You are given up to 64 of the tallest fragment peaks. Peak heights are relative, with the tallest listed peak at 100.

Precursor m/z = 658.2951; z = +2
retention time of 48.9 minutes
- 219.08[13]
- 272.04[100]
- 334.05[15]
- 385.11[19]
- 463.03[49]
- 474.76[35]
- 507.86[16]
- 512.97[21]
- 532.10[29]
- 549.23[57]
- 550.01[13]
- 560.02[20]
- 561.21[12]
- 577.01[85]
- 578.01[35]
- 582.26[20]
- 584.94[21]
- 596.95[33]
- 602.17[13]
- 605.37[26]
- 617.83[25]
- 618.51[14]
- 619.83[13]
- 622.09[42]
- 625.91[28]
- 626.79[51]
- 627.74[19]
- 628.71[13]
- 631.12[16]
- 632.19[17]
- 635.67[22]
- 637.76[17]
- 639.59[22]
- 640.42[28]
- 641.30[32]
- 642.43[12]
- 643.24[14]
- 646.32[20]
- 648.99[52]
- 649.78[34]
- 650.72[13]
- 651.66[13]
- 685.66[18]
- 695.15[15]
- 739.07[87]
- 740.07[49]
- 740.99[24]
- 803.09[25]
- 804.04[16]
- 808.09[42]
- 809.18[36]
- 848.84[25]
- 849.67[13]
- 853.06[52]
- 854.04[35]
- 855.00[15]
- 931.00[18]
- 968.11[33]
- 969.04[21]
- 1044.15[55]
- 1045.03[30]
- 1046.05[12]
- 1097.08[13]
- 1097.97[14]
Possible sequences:
1. FAEC(+57.02)FEM(+15.99)IPR	0.99
PTMs: carbamidomethylation on C4 and oxidation on M7
Chemical formula: C58H86N14O17S2
Theoretical neutral mass: 1314.5737 Da
Error: +1.5 ppm
Backbone bonds with an ion: 6 of 9
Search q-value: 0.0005
Precursor neutral mass: 1314.576 Da
Marked peaks:
219.08 → b2+
272.04 → y2+
385.11 → y3+
507.86 → b4+
532.10 → y4+
549.23 → y8++
648.99 → prec-H2O++
808.09 → y6+
931.00 → b7+
968.11 → y7+
969.04 → y7+ iso1
1044.15 → b8+
1045.03 → b8+ iso1
1097.08 → y8+

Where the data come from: Proteolysis: trypsin. Precursor fragmentation: CID. MS2 resolution: low (0.5 m/z tolerance).